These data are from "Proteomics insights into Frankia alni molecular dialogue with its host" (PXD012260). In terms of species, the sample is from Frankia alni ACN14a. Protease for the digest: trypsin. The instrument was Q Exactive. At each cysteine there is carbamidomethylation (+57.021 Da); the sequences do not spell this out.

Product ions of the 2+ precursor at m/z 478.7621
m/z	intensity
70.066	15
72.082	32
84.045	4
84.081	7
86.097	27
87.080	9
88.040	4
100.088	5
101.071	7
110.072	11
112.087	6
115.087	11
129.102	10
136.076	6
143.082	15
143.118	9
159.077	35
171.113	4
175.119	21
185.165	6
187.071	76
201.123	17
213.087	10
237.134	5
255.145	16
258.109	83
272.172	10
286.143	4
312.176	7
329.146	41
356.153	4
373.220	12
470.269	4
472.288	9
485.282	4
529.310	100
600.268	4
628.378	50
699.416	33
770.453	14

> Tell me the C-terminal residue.
R = arginine.

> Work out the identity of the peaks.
{"175.119": "y1 +R", "272.172": "y2 +P", "373.220": "y3 +T", "472.288": "y4 +V", "529.310": "y5 +G", "628.378": "y6 +V", "699.416": "y7 +A", "770.453": "y8 +A", "187.071": "b2 +DA", "258.109": "b3 +A", "329.146": "b4 +A", "255.145": "y2-NH3", "88.040": "a1", "159.077": "a2", "115.087": "internal AA-CO", "143.082": "internal AA", "143.118": "internal AV-CO", "171.113": "internal AV", "201.123": "internal VT", "70.066": "imm P", "72.082": "imm V", "112.087": "imm R-NH3"}

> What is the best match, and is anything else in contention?
DAAAVGVTPR
Reliability: very strong
Alternatives: n/a